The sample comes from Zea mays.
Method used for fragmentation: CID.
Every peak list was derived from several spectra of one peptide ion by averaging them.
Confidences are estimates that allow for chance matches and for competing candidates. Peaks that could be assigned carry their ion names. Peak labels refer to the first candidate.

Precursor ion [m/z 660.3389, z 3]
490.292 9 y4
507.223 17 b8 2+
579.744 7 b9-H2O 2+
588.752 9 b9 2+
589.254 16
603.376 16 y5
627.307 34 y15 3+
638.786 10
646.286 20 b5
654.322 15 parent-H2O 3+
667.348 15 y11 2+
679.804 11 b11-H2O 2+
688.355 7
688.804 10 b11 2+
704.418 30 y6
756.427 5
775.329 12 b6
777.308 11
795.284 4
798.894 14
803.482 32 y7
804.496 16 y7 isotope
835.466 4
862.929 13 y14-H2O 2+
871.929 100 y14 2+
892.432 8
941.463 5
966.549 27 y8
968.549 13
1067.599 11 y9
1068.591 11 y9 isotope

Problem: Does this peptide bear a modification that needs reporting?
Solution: No modification to report.

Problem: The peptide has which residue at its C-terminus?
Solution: Arginine, symbol R.

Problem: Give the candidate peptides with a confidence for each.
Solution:
1. VHFFDEHTYVTLLTTR (secure, 99%)